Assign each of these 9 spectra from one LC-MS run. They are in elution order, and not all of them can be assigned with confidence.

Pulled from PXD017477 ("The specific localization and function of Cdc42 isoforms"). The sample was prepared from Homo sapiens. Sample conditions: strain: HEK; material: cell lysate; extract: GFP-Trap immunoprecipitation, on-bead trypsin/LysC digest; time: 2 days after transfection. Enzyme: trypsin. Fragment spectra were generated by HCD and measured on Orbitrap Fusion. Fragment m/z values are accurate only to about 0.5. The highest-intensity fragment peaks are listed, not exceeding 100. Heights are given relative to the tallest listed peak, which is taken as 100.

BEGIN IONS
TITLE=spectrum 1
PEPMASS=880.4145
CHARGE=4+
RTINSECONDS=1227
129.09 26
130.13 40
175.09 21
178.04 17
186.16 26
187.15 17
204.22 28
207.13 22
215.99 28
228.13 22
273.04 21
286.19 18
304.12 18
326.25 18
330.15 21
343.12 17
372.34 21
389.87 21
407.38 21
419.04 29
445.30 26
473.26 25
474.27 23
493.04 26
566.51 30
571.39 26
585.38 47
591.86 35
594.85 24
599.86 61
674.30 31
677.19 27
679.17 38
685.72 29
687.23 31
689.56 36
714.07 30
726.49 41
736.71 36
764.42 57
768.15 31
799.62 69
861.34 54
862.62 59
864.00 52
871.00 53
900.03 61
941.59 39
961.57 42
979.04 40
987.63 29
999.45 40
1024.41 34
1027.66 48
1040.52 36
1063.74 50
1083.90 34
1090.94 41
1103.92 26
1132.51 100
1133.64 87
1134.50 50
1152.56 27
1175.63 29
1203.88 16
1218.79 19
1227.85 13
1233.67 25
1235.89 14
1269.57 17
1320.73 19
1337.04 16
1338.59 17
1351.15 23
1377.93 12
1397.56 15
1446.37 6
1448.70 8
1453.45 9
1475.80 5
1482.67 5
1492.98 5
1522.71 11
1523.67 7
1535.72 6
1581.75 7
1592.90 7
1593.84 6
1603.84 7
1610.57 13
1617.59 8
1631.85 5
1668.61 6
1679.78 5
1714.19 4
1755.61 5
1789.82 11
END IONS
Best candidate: NRGSGFGHNGVDGN[Deamidated]GVGQSQAGSGSTPSEPHPVLEK
Posterior probability: 45%
Alternative assignments: N[Deamidated]RGSGFGHNGVDGNGVGQSQAGSGSTPSEPHPVLEK, probability 30%; NRGSGFGHN[Deamidated]GVDGNGVGQSQAGSGSTPSEPHPVLEK, probability 15%
The peaks do not settle the modification site.
Identified fragments (best match): {"129.09": "y1-H2O", "407.38": "b8^2", "493.04": "b10^2", "571.39": "b18^3", "585.38": "y5", "599.86": "b12^2", "685.72": "b14^2 or b22^3", "689.56": "y13^2", "900.03": "b19^2", "979.04": "b31^3", "999.45": "b21^2", "1090.94": "b24-H2O^2", "1132.51": "y10 or y23^2", "1218.79": "y25^2", "1233.67": "y11", "1320.73": "y12", "1377.93": "y13", "1592.90": "y16", "1593.84": "y16 isotope", "1789.82": "y18-H2O"}

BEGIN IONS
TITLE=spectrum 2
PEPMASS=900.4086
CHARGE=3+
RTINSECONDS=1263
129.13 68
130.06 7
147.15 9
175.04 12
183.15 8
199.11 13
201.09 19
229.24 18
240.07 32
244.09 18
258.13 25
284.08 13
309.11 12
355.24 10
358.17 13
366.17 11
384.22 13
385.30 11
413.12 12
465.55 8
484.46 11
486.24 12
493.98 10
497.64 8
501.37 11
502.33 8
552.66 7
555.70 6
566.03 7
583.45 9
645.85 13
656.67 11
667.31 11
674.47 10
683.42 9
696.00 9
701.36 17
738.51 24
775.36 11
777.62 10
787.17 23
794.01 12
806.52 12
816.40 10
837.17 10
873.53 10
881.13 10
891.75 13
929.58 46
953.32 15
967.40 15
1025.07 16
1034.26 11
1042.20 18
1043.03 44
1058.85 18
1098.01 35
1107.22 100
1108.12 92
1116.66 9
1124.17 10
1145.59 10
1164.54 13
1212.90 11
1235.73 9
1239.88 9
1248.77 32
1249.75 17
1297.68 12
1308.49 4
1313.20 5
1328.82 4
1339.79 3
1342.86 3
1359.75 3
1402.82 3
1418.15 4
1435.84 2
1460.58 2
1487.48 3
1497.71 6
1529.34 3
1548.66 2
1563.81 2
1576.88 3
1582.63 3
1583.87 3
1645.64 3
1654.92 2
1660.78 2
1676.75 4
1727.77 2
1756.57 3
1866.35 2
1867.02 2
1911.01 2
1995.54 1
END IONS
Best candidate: VEEKPPNPMEGMTEEQKEHEAMK picked at isotope +1
Posterior probability: 40%
Alternative assignments: VEEKPPNPMEGMTEEQ[Deamidated]KEHEAMK, probability 20%
Deamidation and a 13C precursor both add about 1 Da.
Identified fragments (best match): {"129.13": "y1-H2O", "147.15": "y1", "175.04": "y3^2", "201.09": "a2", "229.24": "b2", "240.07": "y4^2", "244.09": "b4^2", "358.17": "b3", "486.24": "b4", "497.64": "y12^3", "583.45": "b5", "738.51": "y19^3", "873.53": "b8-H2O", "953.32": "y16^2", "1058.85": "y18^2", "1098.01": "y19-H2O^2", "1107.22": "y19^2", "1235.73": "y21^2", "1339.79": "b12", "1359.75": "y11", "1676.75": "y14"}

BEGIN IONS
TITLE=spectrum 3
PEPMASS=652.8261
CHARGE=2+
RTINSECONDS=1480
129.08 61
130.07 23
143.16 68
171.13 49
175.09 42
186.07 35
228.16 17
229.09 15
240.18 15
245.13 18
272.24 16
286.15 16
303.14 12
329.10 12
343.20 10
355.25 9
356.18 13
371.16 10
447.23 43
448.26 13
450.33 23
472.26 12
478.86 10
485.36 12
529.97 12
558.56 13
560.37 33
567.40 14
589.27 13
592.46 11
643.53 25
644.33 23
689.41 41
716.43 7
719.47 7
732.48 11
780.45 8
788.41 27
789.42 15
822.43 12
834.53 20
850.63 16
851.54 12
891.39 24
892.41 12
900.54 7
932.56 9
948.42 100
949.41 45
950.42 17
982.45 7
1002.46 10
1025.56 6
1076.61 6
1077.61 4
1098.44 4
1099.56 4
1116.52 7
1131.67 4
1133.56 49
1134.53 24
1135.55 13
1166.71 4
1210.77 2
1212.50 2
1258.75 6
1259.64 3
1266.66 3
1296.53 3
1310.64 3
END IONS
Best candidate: AVGQGCVEIGSQR picked at isotope +1
Posterior probability: 90%
Identified fragments: {"143.16": "a2", "171.13": "b2", "175.09": "y1", "228.16": "b3", "286.15": "y2-NH3", "303.14": "y2", "356.18": "b4", "447.23": "y4", "448.26": "y4 isotope", "560.37": "y5", "567.40": "y11^2", "643.53": "parent-H2O^2", "689.41": "y6", "716.43": "a8", "788.41": "y7", "789.42": "y7 isotope", "891.39": "y8", "892.41": "y8 isotope", "948.42": "y9", "949.41": "y9 isotope", "1076.61": "y10", "1077.61": "y10 isotope", "1116.52": "y11-NH3", "1133.56": "y11", "1134.53": "y11 isotope"}

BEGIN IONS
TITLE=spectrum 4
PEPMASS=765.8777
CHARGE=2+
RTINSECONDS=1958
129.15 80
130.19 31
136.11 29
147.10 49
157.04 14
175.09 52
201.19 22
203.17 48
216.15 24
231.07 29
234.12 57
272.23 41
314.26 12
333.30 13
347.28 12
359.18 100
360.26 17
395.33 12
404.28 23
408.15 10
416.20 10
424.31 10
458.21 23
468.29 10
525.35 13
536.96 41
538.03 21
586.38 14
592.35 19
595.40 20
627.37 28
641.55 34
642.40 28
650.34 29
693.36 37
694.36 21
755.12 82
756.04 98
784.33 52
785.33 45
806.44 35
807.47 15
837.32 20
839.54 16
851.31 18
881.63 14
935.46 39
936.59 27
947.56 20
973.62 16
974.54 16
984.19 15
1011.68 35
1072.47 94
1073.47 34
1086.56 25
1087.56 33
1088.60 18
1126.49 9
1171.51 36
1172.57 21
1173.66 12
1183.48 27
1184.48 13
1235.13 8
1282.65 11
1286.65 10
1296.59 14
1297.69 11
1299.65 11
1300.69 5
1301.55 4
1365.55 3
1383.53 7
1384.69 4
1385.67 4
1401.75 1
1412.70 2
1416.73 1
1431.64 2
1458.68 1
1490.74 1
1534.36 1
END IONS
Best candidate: MVQVHELGCEGISK picked at isotope +1
Posterior probability: 90%
Identified fragments: {"129.15": "y1-H2O", "147.10": "y1", "203.17": "a2", "216.15": "y2-H2O", "231.07": "b2", "234.12": "y2", "347.28": "y3 or y7^2", "359.18": "b3", "360.26": "b3 isotope", "404.28": "y4", "458.21": "b4", "468.29": "y9^2", "536.96": "y10^2", "586.38": "y11^2", "592.35": "b11^2", "595.40": "b5", "650.34": "y12^2", "693.36": "y7", "694.36": "y7 isotope", "756.04": "parent-H2O^2", "806.44": "y8", "807.47": "y8 isotope", "837.32": "b7", "935.46": "y9", "936.59": "y9 isotope", "1072.47": "y10", "1073.47": "y10 isotope", "1126.49": "b10", "1171.51": "y11", "1172.57": "y11 isotope", "1183.48": "b11", "1184.48": "b11 isotope", "1282.65": "y12-NH3", "1296.59": "b12", "1297.69": "b12 isotope", "1299.65": "y12", "1300.69": "y12 isotope", "1365.55": "b13-H2O", "1383.53": "b13", "1384.69": "b13 isotope"}

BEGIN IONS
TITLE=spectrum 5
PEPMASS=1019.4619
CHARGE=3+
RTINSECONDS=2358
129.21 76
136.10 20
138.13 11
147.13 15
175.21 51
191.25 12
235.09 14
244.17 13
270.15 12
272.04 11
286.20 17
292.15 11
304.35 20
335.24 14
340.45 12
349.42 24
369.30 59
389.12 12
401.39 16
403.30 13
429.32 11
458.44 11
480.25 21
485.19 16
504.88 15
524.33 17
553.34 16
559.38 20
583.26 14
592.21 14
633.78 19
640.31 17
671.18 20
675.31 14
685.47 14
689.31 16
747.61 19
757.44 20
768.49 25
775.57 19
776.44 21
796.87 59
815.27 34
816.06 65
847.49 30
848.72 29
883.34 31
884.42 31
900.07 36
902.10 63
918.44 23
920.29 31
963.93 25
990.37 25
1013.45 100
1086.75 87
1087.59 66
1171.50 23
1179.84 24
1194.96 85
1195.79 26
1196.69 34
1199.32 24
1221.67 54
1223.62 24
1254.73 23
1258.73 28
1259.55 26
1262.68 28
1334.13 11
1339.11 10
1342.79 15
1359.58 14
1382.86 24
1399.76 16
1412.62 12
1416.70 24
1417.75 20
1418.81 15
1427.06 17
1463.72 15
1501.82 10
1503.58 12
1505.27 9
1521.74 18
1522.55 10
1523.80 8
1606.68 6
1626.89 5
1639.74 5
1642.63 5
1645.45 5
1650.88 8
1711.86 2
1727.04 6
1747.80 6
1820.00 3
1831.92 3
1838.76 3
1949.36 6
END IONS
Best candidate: KYCSGTGWPSFSEAHGTSGSDESHTGILR picked at isotope +2
Posterior probability: 90%
Identified fragments: {"136.10": "Imm-Y", "175.21": "y1", "270.15": "b5^2 or y2-H2O", "292.15": "b2", "349.42": "b7^2", "401.39": "y3", "458.44": "y4", "559.38": "y5", "640.31": "b6", "768.49": "y15-H2O^2", "883.34": "b8", "1086.75": "y21^2", "1179.84": "y22^2", "1196.69": "b11-H2O", "1199.32": "y23-H2O^2", "1258.73": "y12 or y24^2", "1359.58": "y13", "1412.62": "b13-H2O", "1416.70": "y14", "1417.75": "y14 isotope", "1463.72": "y28^2", "1501.82": "b14", "1606.68": "y16-H2O"}

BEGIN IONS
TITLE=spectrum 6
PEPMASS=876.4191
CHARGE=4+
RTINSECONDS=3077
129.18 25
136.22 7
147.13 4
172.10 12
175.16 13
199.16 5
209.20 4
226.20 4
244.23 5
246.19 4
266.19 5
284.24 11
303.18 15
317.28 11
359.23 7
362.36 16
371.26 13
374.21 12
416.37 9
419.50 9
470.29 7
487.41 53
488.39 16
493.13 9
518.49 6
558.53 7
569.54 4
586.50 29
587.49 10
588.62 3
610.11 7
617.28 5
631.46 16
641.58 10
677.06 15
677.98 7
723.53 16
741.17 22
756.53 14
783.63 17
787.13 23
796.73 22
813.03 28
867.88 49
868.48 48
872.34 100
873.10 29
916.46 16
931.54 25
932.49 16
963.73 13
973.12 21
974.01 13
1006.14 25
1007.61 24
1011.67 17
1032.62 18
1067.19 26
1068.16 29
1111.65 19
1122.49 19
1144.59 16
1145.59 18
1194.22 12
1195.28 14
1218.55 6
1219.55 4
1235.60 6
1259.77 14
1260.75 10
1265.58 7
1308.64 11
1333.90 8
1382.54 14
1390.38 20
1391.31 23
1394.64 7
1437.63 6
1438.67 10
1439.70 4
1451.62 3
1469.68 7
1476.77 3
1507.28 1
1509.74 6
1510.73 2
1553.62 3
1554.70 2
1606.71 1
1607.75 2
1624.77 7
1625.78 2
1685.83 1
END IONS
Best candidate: NGMAIIRPPGHHAQHSLMDGYCMFN[+0.9840]HVAVAAR
Posterior probability: 80%
Identified fragments: {"136.22": "Imm-Y", "172.10": "b2", "175.16": "y1", "246.19": "y2", "303.18": "b3", "317.28": "y3", "362.36": "y7^2", "374.21": "b4", "416.37": "y4", "487.41": "y5", "488.39": "y5 isotope", "569.54": "y6-NH3", "586.50": "y6", "587.49": "y6 isotope", "641.58": "b12^2", "677.06": "b13^2", "723.53": "y7", "741.17": "b14^2", "756.53": "b7", "787.13": "y21^3", "796.73": "b22^3", "872.34": "parent-H2O^4", "1007.61": "b10", "1032.62": "b19^2", "1067.19": "y19-H2O^2", "1111.65": "y20^2 or y30^3", "1144.59": "b11", "1194.22": "b22^2", "1259.77": "b23^2", "1382.54": "y12", "1685.83": "y15"}

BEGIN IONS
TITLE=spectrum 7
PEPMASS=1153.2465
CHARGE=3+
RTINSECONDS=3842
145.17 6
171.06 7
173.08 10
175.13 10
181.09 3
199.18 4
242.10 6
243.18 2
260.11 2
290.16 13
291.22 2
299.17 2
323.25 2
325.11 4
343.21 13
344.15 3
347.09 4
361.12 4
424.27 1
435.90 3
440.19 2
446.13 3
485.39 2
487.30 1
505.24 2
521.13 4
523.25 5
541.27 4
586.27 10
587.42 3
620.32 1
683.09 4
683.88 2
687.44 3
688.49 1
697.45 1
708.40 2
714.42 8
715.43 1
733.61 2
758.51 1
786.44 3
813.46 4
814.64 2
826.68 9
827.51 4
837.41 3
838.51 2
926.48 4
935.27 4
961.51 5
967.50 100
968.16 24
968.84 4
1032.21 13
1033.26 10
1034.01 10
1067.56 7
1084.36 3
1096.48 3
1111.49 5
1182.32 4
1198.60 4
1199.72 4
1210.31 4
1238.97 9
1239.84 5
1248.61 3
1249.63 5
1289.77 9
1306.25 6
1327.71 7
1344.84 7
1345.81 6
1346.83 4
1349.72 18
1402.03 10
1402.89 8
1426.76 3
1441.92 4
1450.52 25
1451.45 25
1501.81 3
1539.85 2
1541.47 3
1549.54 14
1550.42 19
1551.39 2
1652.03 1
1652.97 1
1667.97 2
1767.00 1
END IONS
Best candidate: TASTPTPPQTGGGLEPQAN[Deamidated]GETPQVAVIVRPDDR
Posterior probability: 80%
Alternative assignments: TASTPTPPQTGGGLEPQANGETPQ[Deamidated]VAVIVRPDDR, probability 5%
The peaks do not settle the modification site.
Identified fragments (best match): {"145.17": "a2", "173.08": "b2", "175.13": "y1", "242.10": "b3-H2O", "260.11": "b3", "290.16": "y2", "343.21": "b4-H2O", "361.12": "b4", "435.90": "y7^2", "440.19": "b5-H2O", "541.27": "b6-H2O", "733.61": "y13^2", "826.68": "y15^2", "837.41": "b18-H2O^2", "967.50": "y28^3", "1032.21": "y19^2", "1210.31": "y23^2", "1238.97": "y24^2", "1248.61": "b14-H2O", "1402.03": "y27^2", "1450.52": "y28^2", "1549.54": "y30^2", "1767.00": "y16"}

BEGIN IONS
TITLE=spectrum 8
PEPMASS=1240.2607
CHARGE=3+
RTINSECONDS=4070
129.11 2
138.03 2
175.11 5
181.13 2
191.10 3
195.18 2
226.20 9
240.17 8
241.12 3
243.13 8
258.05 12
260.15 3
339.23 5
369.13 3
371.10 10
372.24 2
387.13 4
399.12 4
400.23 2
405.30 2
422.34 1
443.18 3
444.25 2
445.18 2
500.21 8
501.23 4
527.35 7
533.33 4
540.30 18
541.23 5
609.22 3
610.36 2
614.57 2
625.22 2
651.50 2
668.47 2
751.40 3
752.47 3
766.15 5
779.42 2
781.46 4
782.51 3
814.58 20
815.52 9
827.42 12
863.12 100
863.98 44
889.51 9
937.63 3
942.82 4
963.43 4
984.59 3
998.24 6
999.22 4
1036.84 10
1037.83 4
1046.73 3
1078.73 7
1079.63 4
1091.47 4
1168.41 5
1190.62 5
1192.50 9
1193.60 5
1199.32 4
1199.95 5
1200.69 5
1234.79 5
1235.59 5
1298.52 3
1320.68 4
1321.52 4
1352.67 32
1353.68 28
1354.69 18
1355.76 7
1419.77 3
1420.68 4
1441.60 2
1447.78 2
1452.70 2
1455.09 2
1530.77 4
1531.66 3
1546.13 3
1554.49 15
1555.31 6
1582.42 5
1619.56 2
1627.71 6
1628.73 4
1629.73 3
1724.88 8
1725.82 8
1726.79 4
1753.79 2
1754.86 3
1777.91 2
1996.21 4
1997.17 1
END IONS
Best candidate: unknown

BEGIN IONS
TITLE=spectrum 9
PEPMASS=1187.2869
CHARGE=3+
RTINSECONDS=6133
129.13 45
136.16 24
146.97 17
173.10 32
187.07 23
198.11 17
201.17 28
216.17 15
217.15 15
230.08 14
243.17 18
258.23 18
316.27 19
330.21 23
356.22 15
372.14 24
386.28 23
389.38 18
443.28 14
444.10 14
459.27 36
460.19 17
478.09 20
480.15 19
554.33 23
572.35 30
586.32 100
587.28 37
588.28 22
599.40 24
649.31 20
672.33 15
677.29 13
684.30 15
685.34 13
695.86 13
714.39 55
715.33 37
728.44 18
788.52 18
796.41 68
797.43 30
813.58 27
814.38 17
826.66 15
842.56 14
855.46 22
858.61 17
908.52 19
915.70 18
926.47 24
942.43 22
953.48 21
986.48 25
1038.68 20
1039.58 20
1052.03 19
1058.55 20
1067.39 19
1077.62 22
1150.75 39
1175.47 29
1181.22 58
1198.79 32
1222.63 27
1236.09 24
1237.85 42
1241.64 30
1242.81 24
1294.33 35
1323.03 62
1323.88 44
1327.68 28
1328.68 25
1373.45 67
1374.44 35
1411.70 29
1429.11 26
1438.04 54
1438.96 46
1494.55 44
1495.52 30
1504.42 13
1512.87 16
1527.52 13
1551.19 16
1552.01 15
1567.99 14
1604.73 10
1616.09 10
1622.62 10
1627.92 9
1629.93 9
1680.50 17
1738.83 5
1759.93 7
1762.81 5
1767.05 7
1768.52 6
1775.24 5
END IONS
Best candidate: TVEELLETGLIQ[Deamidated]VATKEEELNAIRTENSSLTK
Posterior probability: 65%
Alternative assignments: TVEELLETGLIQVATKEEELNAIRTENSSLTK picked at isotope +1, probability 15%; TVEELLETGLIQVATKEEELN[Deamidated]AIRTENSSLTK, probability 5%
Identified fragments (best match): {"129.13": "y1-H2O", "146.97": "y1", "173.10": "a2", "201.17": "b2", "330.21": "b3", "459.27": "b4", "554.33": "b5-H2O", "572.35": "b5", "649.31": "y6", "788.52": "y14^2 or y21^3", "796.41": "b7-H2O", "797.43": "b7-H2O isotope", "915.70": "b8", "1198.79": "b11", "1237.85": "y22^2", "1323.03": "y24^2", "1327.68": "b12", "1328.68": "b12 isotope", "1373.45": "y25^2", "1438.04": "y26^2", "1494.55": "y27^2", "1504.42": "b27-H2O^2", "1616.09": "y29^2", "1680.50": "y30^2"}